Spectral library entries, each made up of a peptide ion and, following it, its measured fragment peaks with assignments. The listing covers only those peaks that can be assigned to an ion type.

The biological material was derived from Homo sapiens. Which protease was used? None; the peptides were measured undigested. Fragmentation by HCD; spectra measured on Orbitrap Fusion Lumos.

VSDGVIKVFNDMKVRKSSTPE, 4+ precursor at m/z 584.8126
120.081, 949 F immonium
159.113, 227 a2
169.097, 127 b2-H2O
187.108, 509 b2
245.113, 774 y2
260.088, 116 int(SDG)
272.124, 149 int(DGV)
359.156, 161 b4
581.816, 159 y10++
679.039, 210 y18+++
717.383, 335 b13++
746.392, 999 y20+++
769.885, 163 y13++
819.418, 295 y14++
883.467, 249 y15++
883.968, 334 y15++ M+1
940.011, 247 y16++
940.513, 324 y16++ M+1
P(correct): 0.99

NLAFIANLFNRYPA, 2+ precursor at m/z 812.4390
120.081, 513 F immonium
136.076, 534 Y immonium
187.108, 465 y2
200.139, 625 a2
211.108, 111 b2-NH3
228.134, 919 b2
282.144, 83 b3-NH3
299.171, 837 b3
446.239, 306 b4
506.271, 125 y4
559.325, 96 b5
620.315, 142 y5
767.382, 382 y6
880.468, 156 y7
994.510, 466 y8
1065.548, 999 y9
1178.630, 546 y10
1274.696, 151 b11
1325.701, 542 y11
1396.737, 288 y12
1409.764, 218 a12
1437.758, 166 b12
P(correct): 0.99